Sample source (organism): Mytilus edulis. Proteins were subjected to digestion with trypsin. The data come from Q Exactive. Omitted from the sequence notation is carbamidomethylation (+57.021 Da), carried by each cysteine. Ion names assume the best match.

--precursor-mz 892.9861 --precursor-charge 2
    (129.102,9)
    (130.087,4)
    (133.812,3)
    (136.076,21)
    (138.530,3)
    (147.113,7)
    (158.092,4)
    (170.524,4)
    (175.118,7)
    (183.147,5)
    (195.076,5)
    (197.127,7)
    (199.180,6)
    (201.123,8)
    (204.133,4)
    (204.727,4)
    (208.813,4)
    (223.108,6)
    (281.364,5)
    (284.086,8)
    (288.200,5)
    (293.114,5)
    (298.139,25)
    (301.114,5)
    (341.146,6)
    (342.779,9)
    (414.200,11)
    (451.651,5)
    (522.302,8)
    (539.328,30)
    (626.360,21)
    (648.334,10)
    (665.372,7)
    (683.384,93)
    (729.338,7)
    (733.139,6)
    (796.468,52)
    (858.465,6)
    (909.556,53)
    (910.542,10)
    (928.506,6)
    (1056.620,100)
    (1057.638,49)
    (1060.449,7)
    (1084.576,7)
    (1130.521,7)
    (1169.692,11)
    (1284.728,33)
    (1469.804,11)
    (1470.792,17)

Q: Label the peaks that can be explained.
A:
* 175.118 = y1
* 288.200 = y2
* 539.328 = y5
* 626.360 = y6
* 683.384 = y7
* 796.468 = y8
* 909.556 = y9
* 1056.620 = y10
* 1169.692 = y11
* 1284.728 = y12
* 1469.804 = y14
* 729.338 = b7
* 158.092 = y1-NH3
* 522.302 = y5-NH3
* 665.372 = y7-H2O
* 298.139 = b3-H2O
* 1084.576 = b10-H2O
* 201.123 = int SL
* 301.114 = int GQD
* 414.200 = int LGQD

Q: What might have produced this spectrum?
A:
1. DSLGQDIFLIGSPGPLR - good, 90%

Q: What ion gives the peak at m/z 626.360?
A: Peak at m/z 626.360, assigned y6: the last 6 residues (SPGPLR), charge 1+.